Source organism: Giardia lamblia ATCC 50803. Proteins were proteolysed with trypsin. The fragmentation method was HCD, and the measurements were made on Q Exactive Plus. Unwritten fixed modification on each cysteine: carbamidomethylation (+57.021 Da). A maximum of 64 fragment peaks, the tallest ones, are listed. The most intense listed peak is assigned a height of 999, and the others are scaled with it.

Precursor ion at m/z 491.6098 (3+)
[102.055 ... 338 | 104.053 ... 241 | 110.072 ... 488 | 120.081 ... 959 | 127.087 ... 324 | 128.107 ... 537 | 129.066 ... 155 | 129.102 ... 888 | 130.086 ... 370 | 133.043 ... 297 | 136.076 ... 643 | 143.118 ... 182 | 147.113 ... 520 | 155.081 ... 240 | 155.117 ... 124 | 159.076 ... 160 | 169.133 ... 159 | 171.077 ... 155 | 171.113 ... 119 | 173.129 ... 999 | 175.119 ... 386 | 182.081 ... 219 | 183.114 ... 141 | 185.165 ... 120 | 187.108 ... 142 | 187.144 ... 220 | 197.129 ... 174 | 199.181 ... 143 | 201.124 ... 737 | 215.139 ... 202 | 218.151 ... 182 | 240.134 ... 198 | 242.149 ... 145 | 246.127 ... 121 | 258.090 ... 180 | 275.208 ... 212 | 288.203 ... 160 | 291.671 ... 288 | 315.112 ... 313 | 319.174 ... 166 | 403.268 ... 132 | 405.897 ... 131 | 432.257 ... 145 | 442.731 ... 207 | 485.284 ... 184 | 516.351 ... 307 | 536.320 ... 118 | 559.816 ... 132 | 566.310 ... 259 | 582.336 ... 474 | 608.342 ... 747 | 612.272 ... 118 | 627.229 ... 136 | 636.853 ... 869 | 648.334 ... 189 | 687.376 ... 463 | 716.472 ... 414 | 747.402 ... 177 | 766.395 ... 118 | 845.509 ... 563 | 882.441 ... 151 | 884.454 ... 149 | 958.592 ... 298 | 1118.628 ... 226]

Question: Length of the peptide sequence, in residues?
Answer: 13 residues long.

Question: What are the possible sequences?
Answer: VTGPCIESILQKK (confidence 99%)

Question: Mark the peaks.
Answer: imm E 102.055; y(1)-H2O 129.102; y(1)-NH3 130.086; imm C(cam) 133.043; y(1) 147.113; a(2) 173.129; b(2)-H2O 183.114; b(2) 201.124; b(3)-H2O 240.134; y(2) 275.208; internal GPC 315.112; y(3) 403.268; y(10) 3+ 405.897; y(4) 516.351; y(9) 2+ 559.816; y(10) 2+ 608.342; y(11) 2+ 636.853; y(12) 2+ 687.376; y(6) 716.472; y(7) 845.509; y(8) 958.592; y(9) 1118.628
Likely interfering peptide: NDTFIHVTDLSGR/3 at m/z 492.25, with y(1) 175.119; y(3) 319.174; y(4) 432.257; y(6) 648.334; y(7) 747.402; y(8) 884.454